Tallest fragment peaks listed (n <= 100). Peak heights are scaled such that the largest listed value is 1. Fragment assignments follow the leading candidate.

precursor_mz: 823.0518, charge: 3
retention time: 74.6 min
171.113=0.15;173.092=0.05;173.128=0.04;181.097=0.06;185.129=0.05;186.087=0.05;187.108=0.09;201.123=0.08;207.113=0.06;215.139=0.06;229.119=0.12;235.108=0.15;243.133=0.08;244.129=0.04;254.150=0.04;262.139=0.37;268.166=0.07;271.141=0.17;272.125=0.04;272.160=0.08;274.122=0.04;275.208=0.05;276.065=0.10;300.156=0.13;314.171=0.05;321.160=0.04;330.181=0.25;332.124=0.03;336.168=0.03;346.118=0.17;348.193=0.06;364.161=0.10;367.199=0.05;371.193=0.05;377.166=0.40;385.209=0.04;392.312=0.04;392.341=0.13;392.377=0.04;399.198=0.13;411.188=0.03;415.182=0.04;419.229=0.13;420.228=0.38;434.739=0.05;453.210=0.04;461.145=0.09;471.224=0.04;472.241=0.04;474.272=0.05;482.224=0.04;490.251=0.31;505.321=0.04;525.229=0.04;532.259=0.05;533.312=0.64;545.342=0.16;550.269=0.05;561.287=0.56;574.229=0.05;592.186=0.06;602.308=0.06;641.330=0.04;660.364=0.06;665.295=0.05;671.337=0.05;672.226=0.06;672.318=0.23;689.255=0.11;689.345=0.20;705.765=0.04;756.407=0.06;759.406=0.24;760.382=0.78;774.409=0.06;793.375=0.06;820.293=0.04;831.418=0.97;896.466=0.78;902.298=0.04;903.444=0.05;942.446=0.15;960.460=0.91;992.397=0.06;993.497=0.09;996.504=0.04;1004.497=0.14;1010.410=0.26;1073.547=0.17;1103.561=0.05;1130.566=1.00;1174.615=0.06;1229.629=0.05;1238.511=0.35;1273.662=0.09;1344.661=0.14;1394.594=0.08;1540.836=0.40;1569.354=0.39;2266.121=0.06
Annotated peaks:
y2 +DK: 262.139
y3 +D: 377.166
y4 +L: 490.251
y5 +A: 561.287
y6 +Q: 689.345
y7 +A: 760.382
y8 +A: 831.418
y9 +E: 960.460
y10 +L: 1073.547
y11 +G: 1130.566
y12 +V: 1229.629
y13 +D: 1344.661
b2 +FS: 235.108
b3 +L: 348.193
b4 +A: 419.229
b5 +M: 550.269
b6 +D: 665.295
b9 +C[+57.0215]GQ: 1010.410
b11 +LD: 1238.511
b13 +VG: 1394.594
y2-18: 244.129
y4-18: 472.241
y6-18: 671.337
y6-17: 672.318
y6-18^2: 336.168
y9-18: 942.446
b3-18: 330.181
b5-18: 532.259
b9-18: 992.397
a2: 207.113
internal GL: 171.113
internal SL-28: 173.128
internal LA: 185.129
internal GQ: 186.087
internal SL: 201.123
internal LE-28: 215.139
internal LD: 229.119
internal LE: 243.133
internal SLA-18: 254.150
internal AAQ: 271.141
internal DVG: 272.125
internal SLA: 272.160
internal DC[+57.0215]: 276.065
internal GLE: 300.156
internal LEA: 314.171
internal C[+57.0215]GQ: 346.118
internal GLEA: 371.193
internal LDVG: 385.209
internal ALDD: 415.182
internal DC[+57.0215]GQ: 461.145
Rank 1: FSLAMDC[+57.0215]GQLDVGLEAAQALDDK
Confidence in the match: secure
Modified residues: carbamidomethylation on C7 | Backbone bonds with an ion: 18 of 22 | Protein's organism: Schistosoma mansoni | Neutral mass: 2466.134 Da | Order taken from the database: F1-S2, C7-Q9, D22-K23

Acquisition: The analysed material came from Schistosoma mansoni. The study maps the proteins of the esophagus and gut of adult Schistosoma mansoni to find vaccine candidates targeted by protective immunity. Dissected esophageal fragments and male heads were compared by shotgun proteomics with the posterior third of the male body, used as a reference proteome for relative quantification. Sample details: material: esophageal fragment; time: adult, 45 days after mouse infection. The protease used was trypsin.